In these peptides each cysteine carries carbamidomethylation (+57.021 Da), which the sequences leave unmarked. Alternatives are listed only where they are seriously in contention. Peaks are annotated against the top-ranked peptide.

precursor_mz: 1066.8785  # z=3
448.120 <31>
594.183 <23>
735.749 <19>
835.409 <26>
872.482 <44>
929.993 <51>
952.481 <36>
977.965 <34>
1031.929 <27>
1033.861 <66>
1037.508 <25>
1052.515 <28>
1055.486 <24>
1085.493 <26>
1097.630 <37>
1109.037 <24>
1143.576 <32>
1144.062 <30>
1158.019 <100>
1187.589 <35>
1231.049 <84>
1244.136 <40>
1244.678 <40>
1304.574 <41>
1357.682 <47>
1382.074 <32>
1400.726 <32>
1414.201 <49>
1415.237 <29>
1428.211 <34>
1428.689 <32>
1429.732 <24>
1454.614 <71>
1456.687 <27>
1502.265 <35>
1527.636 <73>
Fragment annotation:
929.993 → y16 2+
1414.201 → b26 2+
872.482 → y15 2+
1244.678 → y11
1097.630 → y10
952.481 → y26 3+
977.965 → b18 2+
1428.211 → y26 2+
1143.576 → b21 2+
Best hit: VPFGPTNLNGEVDDAKYHFIASLNLNPQK (prob. 90%)
Molecular formula: C145H220N38O44
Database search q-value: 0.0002
Neutral mass: 3197.614 Da
Stretches of unproven order: V1-F3, G4-D13, A15-H18, I20-A21, S22-N26, P27-K29

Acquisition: Source organism: Prevotella intermedia ATCC 25611 = DSM 20706. Conditions of this sample: strain: ATCC 25611. The peptides result from digestion with trypsin. The spectra were recorded on Orbitrap Fusion Lumos.